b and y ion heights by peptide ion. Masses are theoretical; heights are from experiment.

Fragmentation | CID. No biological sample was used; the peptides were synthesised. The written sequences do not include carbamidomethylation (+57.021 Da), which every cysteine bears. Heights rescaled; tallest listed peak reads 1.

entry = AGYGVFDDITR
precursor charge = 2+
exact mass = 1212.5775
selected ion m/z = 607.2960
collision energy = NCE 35
175.119(0.01) y1
276.167(0.05) y2
292.129(0.02) b3
310.156(0.01) y5^2+
349.151(0.09) b4
383.690(0.01) y6^2+
389.251(0.03) y3
433.224(0.01) y7^2+
448.219(0.29) b5
461.735(0.01) y8^2+
504.278(0.06) y4
543.267(0.28) y9^2+
571.777(0.03) y10^2+
595.287(0.08) b6
619.305(0.19) y5
710.314(0.03) b7
766.373(1.00) y6
825.341(0.02) b8
865.441(0.13) y7
922.463(0.25) y8
938.425(0.03) b9
1039.473(0.03) b10
1085.526(0.01) y9
1142.548(0.01) y10
$$$$

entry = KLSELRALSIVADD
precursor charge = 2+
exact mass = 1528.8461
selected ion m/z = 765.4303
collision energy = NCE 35
242.186(0.01) b2
249.072(0.06) y2
320.109(0.03) y3
329.218(0.01) b3
419.177(0.10) y4
456.287(0.03) b8^2+
458.261(0.04) b4
480.261(0.01) y9^2+
499.803(0.06) b9^2+
532.261(0.04) y5
536.803(0.01) y10^2+
556.345(0.22) b10^2+
571.345(0.03) b5
601.325(0.01) y11^2+
605.880(0.78) b11^2+
619.293(0.08) y6
641.398(0.37) b12^2+
644.841(0.01) y12^2+
698.912(1.00) b13^2+
701.383(0.03) y13^2+
727.446(0.08) b6
732.377(0.03) y7
798.483(0.05) b7
803.415(0.01) y8
911.567(0.33) b8
959.516(0.05) y9
998.599(0.08) b9
1072.600(0.09) y10
1111.683(0.39) b10
1201.642(0.02) y11
1210.752(0.14) b11
1281.789(0.06) b12
1288.674(0.14) y12
1396.816(0.01) b13
1401.758(0.08) y13
$$$$

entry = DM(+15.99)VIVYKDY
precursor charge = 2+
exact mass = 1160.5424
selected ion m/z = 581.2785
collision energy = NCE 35
182.081(0.22) y1
263.070(0.46) b2
297.108(0.25) y2
344.171(0.04) y5^2+
362.138(0.59) b3
425.203(0.52) y3
433.228(0.02) b7^2+
475.222(0.60) b4
490.742(0.25) b8^2+
523.765(0.05) y8^2+
574.291(0.25) b5
588.266(0.35) y4
687.335(1.00) y5
737.354(0.42) b6
800.419(0.75) y6
865.449(0.20) b7
899.487(0.44) y7
980.476(0.26) b8
$$$$

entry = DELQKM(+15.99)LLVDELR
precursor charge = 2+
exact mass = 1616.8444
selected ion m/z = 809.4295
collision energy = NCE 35
245.077(0.10) b2
288.203(0.32) y2
358.161(0.11) b3
381.179(0.02) b6^2+
417.246(0.49) y3
429.258(0.01) y7^2+
486.219(0.19) b4
494.263(0.02) b8^2+
532.273(0.55) y4
566.823(0.20) y9^2+
601.310(0.08) b10^2+
614.314(0.12) b5
631.341(0.69) y5
687.395(0.45) y11^2+
722.374(0.08) b12^2+
744.425(0.74) y6
751.916(1.00) y12^2+
761.350(0.19) b6
857.509(0.72) y7
874.434(0.16) b7
987.518(0.20) b8
1004.544(0.88) y8
1086.586(0.22) b9
1132.639(0.58) y9
1201.613(0.26) b10
1260.698(0.09) y10
1330.656(0.11) b11
1373.782(0.03) y11
1443.740(0.08) b12
$$$$

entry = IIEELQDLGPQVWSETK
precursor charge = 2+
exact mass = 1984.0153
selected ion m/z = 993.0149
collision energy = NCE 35
356.218(0.01) b3
377.203(0.01) y3
464.235(0.12) y4
485.261(0.06) b4
516.261(0.01) y9^2+
572.803(0.01) y10^2+
598.345(0.06) b5
630.317(0.01) y11^2+
650.314(0.26) y5
694.346(0.01) y12^2+
726.403(0.06) b6
749.383(0.06) y6
815.410(0.02) y14^2+
841.430(0.17) b7
877.441(0.01) y7
936.473(0.05) y16^2+
954.514(0.31) b8
974.494(0.39) y8
1011.536(0.10) b9
1031.516(1.00) y9
1108.589(0.01) b10
1144.600(0.16) y10
1236.647(0.03) b11
1259.627(0.20) y11
1335.715(0.14) b12
1387.685(0.11) y12
1500.769(0.03) y13
1521.795(0.08) b13
1608.827(0.01) b14
1629.812(0.01) y14
1737.869(0.02) b15
1758.854(0.01) y15
1838.917(0.01) b16
$$$$

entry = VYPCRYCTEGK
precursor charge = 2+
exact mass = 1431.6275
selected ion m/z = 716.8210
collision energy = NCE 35
204.134(0.01) y2
263.139(0.01) b2
333.177(0.01) y3
360.192(0.01) b3
434.225(0.02) y4
457.213(0.01) y7^2+
500.212(0.01) b7^2+
520.222(0.01) b4
537.229(0.01) y8^2+
585.755(1.00) y9^2+
594.255(0.01) y5
615.258(0.01) b9^2+
643.768(0.01) b10^2+
667.287(0.11) y10^2+
676.324(0.01) b5
757.319(0.02) y6
839.387(0.01) b6
913.420(0.01) y7
999.418(0.02) b7
1073.450(0.01) y8
1100.465(0.01) b8
1170.503(0.24) y9
1229.508(0.10) b9
1286.529(0.02) b10
1333.566(0.01) y10
$$$$

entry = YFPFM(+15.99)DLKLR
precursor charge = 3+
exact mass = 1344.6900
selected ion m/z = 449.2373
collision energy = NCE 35
144.605(0.01) y2^2+
175.119(0.01) y1
208.653(0.01) y3^2+
265.195(0.01) y4^2+
288.203(0.01) y2
311.139(0.14) b2
322.708(0.01) y5^2+
396.226(0.01) y6^2+
408.192(0.01) b3
416.298(0.01) y3
469.760(0.01) y7^2+
518.286(1.00) y8^2+
529.382(0.01) y4
529.754(0.01) b8^2+
555.260(0.01) b4
586.296(0.01) b9^2+
591.821(0.01) y9^2+
644.409(0.01) y5
702.296(0.01) b5
791.444(0.01) y6
817.323(0.01) b6
1058.502(0.01) b8
$$$$